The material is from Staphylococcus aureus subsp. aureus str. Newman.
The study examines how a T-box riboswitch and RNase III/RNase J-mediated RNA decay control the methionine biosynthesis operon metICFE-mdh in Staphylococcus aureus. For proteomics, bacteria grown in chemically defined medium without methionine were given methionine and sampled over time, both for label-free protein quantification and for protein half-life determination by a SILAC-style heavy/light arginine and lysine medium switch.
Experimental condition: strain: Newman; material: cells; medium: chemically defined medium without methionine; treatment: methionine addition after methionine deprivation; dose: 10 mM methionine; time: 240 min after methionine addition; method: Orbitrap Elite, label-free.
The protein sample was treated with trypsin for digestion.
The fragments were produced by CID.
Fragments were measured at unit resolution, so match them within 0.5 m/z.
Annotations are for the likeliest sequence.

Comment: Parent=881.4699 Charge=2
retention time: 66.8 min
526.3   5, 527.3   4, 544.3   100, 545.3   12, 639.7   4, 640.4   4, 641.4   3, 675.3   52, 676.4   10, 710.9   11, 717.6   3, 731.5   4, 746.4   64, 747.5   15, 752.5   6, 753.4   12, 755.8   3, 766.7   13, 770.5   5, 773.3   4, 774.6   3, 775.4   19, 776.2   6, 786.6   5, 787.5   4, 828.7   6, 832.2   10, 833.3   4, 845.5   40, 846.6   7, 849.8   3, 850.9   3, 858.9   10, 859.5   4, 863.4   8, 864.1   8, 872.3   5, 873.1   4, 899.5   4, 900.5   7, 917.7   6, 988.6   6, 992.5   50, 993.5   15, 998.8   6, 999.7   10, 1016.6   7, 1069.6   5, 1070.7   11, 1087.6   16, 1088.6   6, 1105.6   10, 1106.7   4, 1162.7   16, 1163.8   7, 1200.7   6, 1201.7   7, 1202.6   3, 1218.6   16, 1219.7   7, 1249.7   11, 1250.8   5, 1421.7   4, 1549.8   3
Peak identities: 544.3 -> y4; 675.3 -> y5; 746.4 -> y6; 845.5 -> y7; 992.5 -> y8; 1105.6 -> y9; 1162.7 -> y10; 1249.7 -> y11; 710.9 -> y13^2+; 1549.8 -> y14; 775.4 -> y14^2+; 832.2 -> y15^2+; 770.5 -> b8; 1016.6 -> b10; 1087.6 -> b11; 1218.6 -> b12; 526.3 -> y4-18; 640.4 -> b7-17; 752.5 -> b8-18; 753.4 -> b8-17; 899.5 -> b9-18; 900.5 -> b9-17; 1069.6 -> b11-18; 1070.7 -> b11-17; 1200.7 -> b12-18; 1201.7 -> b12-17; 988.6 -> a10; 545.3 -> y4 13C; 676.4 -> y5 13C; 747.5 -> y6 13C; 846.6 -> y7 13C; 993.5 -> y8 13C; 1106.7 -> y9 13C; 1163.8 -> y10 13C; 1202.6 -> b12-17 13C; 1219.7 -> b12 13C; 1250.8 -> y11 13C
Best candidate: VIEGNSGLFVAMPSK(cam)R (prob. 0.70)
Neutral mass: 1760.925 Da